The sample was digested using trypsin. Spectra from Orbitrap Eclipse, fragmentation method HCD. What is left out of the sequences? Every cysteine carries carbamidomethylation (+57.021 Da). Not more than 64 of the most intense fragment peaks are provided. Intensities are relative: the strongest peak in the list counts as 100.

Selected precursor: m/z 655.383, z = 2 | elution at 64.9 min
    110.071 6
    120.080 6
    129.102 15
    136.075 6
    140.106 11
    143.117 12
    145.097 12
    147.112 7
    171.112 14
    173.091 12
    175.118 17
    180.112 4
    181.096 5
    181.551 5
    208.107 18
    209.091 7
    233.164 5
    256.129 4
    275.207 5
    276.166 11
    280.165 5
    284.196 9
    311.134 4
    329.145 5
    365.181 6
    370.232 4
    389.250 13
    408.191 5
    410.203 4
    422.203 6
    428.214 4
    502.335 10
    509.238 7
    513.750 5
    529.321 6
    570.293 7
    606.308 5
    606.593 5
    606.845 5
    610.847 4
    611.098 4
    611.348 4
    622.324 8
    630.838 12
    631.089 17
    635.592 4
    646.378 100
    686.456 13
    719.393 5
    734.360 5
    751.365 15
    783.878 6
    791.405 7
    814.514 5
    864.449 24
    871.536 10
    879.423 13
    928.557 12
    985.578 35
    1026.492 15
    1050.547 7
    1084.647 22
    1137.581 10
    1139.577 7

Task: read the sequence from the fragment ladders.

Precursor m/z = 655.383, charge = 2+, neutral mass = 1308.751 Da.

The y series goes from the C-terminus, and its starting value is water plus a proton (19.018):
y1 175.118: +156.100 = R
y2 276.166: +101.048 = T
y3 389.250: +113.084 = L/I
y4 502.335: +113.085 = L/I
y? 686.456: +184.121 = a gap, perhaps A + L/I
y? 814.514: +128.058 = Q
y? 871.536: +57.022 = G
y? 928.557: +57.021 = G
y? 985.578: +57.021 = G
y? 1084.647: +99.069 = V
Difference between MH+ and the last y ion: 225.11 = a gap, perhaps P + Q

That gives (225.11 Da)VGGGQ(184.121 Da)LLTR; these steps do not settle the rest. L is written for L/I.

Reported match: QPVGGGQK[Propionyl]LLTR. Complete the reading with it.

The gap of 225.11 is QP, calculated 225.111.
The gap of 184.121 is K[Propionyl], calculated 184.121.
Its calculated mass is 1308.751 Da, and the precursor gives 1308.751.

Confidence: 90%
Interpreted peaks: 175.118 y(1), 276.166 y(2), 389.250 y(3), 502.335 y(4), 686.456 y(5), 814.514 y(6), 871.536 y(7), 928.557 y(8), 985.578 y(9), 1084.647 y(10), 208.107 b(2)-H2O, 209.091 b(2)-NH3, 365.181 b(4)-NH3, 422.203 b(5)-NH3, 791.405 b(8)-NH3, 646.378 prec-H2O++